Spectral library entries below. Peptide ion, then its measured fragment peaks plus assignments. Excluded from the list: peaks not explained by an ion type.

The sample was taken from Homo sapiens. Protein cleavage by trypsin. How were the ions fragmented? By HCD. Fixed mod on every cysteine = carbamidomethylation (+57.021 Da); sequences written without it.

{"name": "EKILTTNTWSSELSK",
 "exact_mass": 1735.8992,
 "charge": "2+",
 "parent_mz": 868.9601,
 "peak_mz": [102.055, 129.102, 130.086, 147.113, 159.092, 216.134, 234.144, 240.134, 258.144, 304.113, 347.228, 353.218, 355.270, 371.229, 456.318, 466.301, 476.272, 484.313, 563.304, 650.335, 836.414, 937.460, 1051.504, 1152.555, 1253.599, 1366.689],
 "h": [4, 100, 18, 18, 6, 4, 16, 67, 27, 3, 8, 23, 3, 42, 3, 4, 5, 5, 11, 15, 9, 7, 6, 9, 10, 6],
 "annotation": ["a1", "y1-H2O", "y1-NH3", "y1", "imm(W)", "y2-H2O", "y2", "b2-H2O", "b2", "internal SSE", "y3", "b3-H2O", "internal KIL", "b3", "a4", "b4-H2O", "y4", "b4", "y5", "y6", "y7", "y8", "y9", "y10", "y11", "y12"]}
Probability: 99%

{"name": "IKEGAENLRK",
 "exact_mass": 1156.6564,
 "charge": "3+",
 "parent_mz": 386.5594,
 "peak_mz": [129.102, 129.112, 130.086, 147.113, 225.160, 242.186, 303.215, 371.229, 416.298, 449.741, 458.748, 513.316, 522.794, 530.339, 659.386, 787.447, 916.487],
 "h": [100, 3, 7, 6, 1, 8, 3, 2, 7, 15, 6, 8, 11, 15, 4, 7, 2],
 "annotation": ["y1-H2O", "imm(R)", "y1-NH3", "y1", "b2-NH3", "b2", "y2", "b3", "y3", "y8-H2O²⁺", "y8²⁺", "y4-NH3", "y9²⁺", "y4", "y5", "y7", "y8"]}
Probability: 99%

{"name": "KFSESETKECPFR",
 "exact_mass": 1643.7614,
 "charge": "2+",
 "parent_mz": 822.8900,
 "peak_mz": [101.108, 102.055, 112.087, 120.081, 133.043, 157.108, 158.093, 175.119, 189.087, 199.071, 207.113, 217.081, 217.098, 217.133, 230.150, 235.107, 245.129, 248.177, 258.161, 259.142, 276.171, 286.104, 304.114, 346.178, 363.203, 402.213, 419.240, 433.158, 464.251, 469.232, 474.236, 492.249, 561.263, 562.247, 577.269, 641.793, 676.300, 680.321, 685.306, 708.314, 749.836, 758.841, 809.368, 813.883, 814.381, 836.408, 919.452, 920.429, 937.458, 1048.486, 1049.495, 1066.499, 1135.522, 1136.514, 1153.531, 1264.567, 1282.576, 1351.594, 1352.592, 1369.606, 1516.676],
 "h": [45, 17, 15, 59, 10, 8, 9, 89, 18, 12, 11, 38, 6, 7, 15, 15, 7, 13, 35, 21, 42, 8, 13, 7, 14, 22, 61, 9, 12, 12, 8, 10, 8, 14, 24, 8, 13, 8, 51, 85, 10, 36, 7, 23, 37, 56, 7, 12, 94, 11, 13, 46, 9, 13, 92, 8, 35, 12, 16, 100, 38],
 "annotation": ["a1", "imm(E)", "imm(R-NH3)", "imm(F)", "imm(C(cam))", "y1-H2O", "y1-NH3", "y1", "internal SE-CO", "internal SE-H2O", "internal FS-CO", "internal SE", "internal FS-H2O", "internal PF-CO", "internal TK", "internal FS", "internal PF", "a2", "b2-H2O", "b2-NH3", "b2", "internal SES-H2O", "internal SES", "b3-NH3", "b3", "y3-NH3", "y3", "internal SESE", "a4", "b8²⁺", "b4-H2O", "b4", "b5-H2O", "b5-NH3", "y9²⁺", "y10²⁺", "y11-H2O²⁺", "a6", "y11²⁺", "b6", "y12-H2O²⁺", "y12²⁺", "b7", "parent-H2O²⁺", "parent-NH3²⁺", "y6", "b8-H2O", "b8-NH3", "b8", "b9-H2O", "b9-H2O+i", "b9", "y9-H2O", "y9-NH3", "y9", "y10-H2O", "y10", "y11-H2O", "y11-H2O+i", "y11", "y12"]}
Probability: 99%

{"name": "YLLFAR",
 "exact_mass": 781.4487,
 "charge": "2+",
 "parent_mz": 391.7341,
 "peak_mz": [112.088, 120.082, 136.077, 158.093, 175.120, 191.119, 199.182, 219.114, 227.176, 229.131, 233.166, 246.158, 249.161, 261.161, 277.156, 332.199, 376.200, 488.304, 489.285, 506.312, 619.397],
 "h": [1, 5, 87, 5, 21, 2, 3, 2, 2, 10, 7, 6, 71, 6, 11, 2, 7, 1, 6, 100, 19],
 "annotation": ["imm(R-NH3)", "imm(F)", "imm(Y)", "y1-NH3", "y1", "internal FA-CO", "internal LL-CO", "internal FA", "internal LL", "y2-NH3", "internal LF-CO", "y2", "a2", "internal LF", "b2", "internal LFA", "y3-NH3", "y4-H2O", "y4-NH3", "y4", "y5"]}
Probability: 90%